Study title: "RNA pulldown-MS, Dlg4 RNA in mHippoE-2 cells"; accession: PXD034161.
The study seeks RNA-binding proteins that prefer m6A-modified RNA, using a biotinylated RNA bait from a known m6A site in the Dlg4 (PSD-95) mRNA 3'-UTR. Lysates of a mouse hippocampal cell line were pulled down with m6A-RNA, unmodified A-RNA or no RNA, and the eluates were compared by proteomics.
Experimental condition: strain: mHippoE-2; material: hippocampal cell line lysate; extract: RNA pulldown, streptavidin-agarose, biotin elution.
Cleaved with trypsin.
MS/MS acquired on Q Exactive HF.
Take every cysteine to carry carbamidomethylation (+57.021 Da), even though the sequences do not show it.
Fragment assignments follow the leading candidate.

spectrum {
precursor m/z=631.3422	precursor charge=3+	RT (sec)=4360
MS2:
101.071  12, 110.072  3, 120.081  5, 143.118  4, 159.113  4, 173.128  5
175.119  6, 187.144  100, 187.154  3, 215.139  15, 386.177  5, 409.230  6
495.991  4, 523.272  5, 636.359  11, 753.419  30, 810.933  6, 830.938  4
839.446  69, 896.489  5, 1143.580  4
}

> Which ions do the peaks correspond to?
imm H 110.072; imm F 120.081; y1 175.119; a2 187.144; b2 215.139; internal GN(+0.98)GR 386.177; y3 409.230; y4 523.272; y5 636.359; y13^2 753.419; y14^2 810.933; y15-NH3^2 830.938; y15^2 839.446; b11 1143.580

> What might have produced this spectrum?
TLGN(+0.98)GRPFAVELLNPHR
ID confidence: near certain
Other possibilities: none found

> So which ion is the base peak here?
For m/z 187.144, the assignment is a2: the first 2 residues (TL), charge 1+, minus CO.

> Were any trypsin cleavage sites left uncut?
No missed cleavages.

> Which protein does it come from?
tRNA pseudouridine synthase Pus10 (Pus10, Q9D3U0), residues 347 to 363.

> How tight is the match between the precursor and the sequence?
Against the calculated m/z of 631.3428, the error is -0.9 ppm.